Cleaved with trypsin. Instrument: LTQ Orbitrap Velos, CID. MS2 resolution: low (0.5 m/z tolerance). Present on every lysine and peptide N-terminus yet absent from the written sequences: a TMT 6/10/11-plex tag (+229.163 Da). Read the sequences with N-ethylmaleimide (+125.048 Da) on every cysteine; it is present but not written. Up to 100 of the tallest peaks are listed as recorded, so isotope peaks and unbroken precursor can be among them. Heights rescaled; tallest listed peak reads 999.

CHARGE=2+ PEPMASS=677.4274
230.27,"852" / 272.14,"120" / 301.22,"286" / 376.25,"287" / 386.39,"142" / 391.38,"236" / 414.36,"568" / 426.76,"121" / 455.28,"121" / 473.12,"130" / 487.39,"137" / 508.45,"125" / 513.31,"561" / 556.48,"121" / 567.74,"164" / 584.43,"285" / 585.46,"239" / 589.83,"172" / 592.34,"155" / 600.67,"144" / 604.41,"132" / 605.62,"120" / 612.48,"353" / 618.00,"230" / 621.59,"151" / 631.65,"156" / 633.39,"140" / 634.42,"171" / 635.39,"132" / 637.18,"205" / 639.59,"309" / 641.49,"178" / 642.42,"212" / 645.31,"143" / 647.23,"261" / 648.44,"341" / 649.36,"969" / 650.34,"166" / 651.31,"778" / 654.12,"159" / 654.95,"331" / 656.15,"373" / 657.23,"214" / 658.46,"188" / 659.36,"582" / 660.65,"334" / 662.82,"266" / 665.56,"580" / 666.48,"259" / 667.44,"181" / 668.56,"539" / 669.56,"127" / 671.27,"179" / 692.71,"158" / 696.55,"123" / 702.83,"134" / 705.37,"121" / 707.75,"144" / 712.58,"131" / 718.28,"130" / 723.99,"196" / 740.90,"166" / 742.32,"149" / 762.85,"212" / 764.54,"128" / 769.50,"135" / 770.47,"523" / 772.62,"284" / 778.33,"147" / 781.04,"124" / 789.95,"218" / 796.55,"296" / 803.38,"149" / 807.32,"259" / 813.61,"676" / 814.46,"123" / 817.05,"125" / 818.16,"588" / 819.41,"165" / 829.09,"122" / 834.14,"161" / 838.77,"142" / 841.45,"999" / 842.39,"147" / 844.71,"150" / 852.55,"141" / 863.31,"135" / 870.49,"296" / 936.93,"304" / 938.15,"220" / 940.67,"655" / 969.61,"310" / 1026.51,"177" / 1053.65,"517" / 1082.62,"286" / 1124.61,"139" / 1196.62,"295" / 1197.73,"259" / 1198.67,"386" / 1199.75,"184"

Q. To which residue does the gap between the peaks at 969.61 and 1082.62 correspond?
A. The observed gap, 113.01, agrees with the residue mass of leucine or isoleucine (L/I), 113.08.

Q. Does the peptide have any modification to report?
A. Negative.

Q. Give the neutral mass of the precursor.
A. The value is 1352.840 Da, the product of (m/z − 1.00728) and 2.

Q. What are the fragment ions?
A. 272.14 is y2; 301.22 is b1; 386.39 is a2; 414.36 is b2; 513.31 is b3; 556.48 is a4; 584.43 is b4; 641.49 is b5; 642.42 is y6; 668.56 is precursor-H2O 2+; 770.47 is y8; 841.45 is y9; 842.39 is y9 iso1; 852.55 is b8-H2O; 870.49 is b8; 940.67 is y10; 969.61 is b9; 1053.65 is y11; 1082.62 is b10

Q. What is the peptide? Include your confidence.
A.
1. ALVAGASAVLPR (confident)